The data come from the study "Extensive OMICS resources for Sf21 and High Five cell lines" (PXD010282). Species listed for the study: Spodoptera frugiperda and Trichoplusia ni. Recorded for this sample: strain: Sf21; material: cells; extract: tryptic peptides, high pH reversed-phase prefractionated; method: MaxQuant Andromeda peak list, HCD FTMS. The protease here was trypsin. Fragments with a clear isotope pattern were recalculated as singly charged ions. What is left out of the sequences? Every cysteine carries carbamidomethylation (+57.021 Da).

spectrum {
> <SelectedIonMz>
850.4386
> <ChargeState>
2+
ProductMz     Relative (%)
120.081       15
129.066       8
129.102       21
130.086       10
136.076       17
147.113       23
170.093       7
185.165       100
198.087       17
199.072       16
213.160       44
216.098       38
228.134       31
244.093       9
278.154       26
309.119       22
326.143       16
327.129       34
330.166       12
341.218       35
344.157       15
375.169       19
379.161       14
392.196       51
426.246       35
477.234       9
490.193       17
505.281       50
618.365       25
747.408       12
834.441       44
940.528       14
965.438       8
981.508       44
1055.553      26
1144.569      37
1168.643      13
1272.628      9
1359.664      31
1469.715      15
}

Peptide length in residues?
14 amino acid residues.

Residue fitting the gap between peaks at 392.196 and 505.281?
The gap amounts to 113.085; the matching residue is leucine or isoleucine (L/I) at residue mass 113.084.

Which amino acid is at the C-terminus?
Lysine, symbol K.

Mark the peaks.
147.113 (y1 +K) | 278.154 (y2 +M) | 392.196 (y3 +N) | 505.281 (y4 +L) | 618.365 (y5 +I) | 747.408 (y6 +E) | 834.441 (y7 +S) | 981.508 (y8 +F) | 1144.569 (y9 +Y) | 1272.628 (y10 +Q) | 1359.664 (y11 +S) | 213.160 (b2 +IV) | 341.218 (b3 +Q) | 129.102 (y1-H2O) | 130.086 (y1-NH3) | 375.169 (y3-NH3) | 1469.715 (y12-H2O) | 185.165 (a2) | 198.087 (int. QS-H2O) | 216.098 (int. QS) | 228.134 (int. VQ) | 326.143 (int. QSQ-H2O) | 330.166 (int. SEI) | 344.157 (int. QSQ) | 379.161 (int. SQY) | 477.234 (int. FSEI) | 120.081 (imm(F)) | 136.076 (imm(Y))

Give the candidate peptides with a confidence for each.
IVQSQYFSEILNMK (high)

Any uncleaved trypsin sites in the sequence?
The peptide contains none.

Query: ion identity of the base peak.
At m/z 185.165 the ion is a2, which denotes the first 2 residues (IV), charge 1+, minus CO.

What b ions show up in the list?
b2 and b3.

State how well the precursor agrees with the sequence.
The computed m/z is 850.4398; the error is therefore -1.4 ppm.